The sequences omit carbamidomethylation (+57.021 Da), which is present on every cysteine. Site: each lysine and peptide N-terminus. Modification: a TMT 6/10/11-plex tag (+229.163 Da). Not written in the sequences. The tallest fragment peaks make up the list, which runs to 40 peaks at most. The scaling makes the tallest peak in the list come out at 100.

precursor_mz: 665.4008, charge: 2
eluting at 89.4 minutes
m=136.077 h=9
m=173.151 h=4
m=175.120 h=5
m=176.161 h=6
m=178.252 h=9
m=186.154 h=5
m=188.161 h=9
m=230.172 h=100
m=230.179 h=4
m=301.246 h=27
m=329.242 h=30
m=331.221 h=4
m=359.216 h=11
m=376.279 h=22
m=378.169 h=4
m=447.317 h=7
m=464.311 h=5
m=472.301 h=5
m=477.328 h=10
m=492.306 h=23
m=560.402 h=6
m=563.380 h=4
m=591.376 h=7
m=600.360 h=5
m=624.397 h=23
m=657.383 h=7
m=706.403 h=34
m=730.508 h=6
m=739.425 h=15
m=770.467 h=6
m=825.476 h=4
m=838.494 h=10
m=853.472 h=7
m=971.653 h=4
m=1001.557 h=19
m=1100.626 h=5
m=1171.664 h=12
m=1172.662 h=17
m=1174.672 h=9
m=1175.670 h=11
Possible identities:
  VYVDFTK, probability 99%
Formula: C58[13C]8H102N10[15N]2O16 | Theoretical neutral mass: 1328.7746 Da | Backbone bonds with an ion: 6 of 6 | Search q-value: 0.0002 | From protein: GerMN domain-containing protein (Dhaf_0896, B8FY72) | Species: Desulfitobacterium hafniense | Residues the ladder does not order: none
Marked peaks: 136.077: imm(Y); 230.172: cleaved tag; 301.246: a1; 329.242: b1; 376.279: y1; 378.169: int(YVD); 464.311: a2; 477.328: y2; 492.306: b2; 563.380: a3; 591.376: b3; 624.397: y3; 706.403: b4; 739.425: y4; 825.476: a5; 838.494: y5; 853.472: b5; 1001.557: y6

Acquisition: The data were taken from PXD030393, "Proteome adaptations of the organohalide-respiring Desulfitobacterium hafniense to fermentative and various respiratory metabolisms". Species sampled: Desulfitobacterium hafniense DCB-2. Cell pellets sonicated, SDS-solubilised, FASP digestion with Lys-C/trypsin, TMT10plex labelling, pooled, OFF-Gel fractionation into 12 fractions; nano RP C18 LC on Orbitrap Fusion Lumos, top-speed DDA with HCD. The peptides result from digestion with trypsin. Data were collected with HCD fragmentation on Orbitrap Fusion Lumos.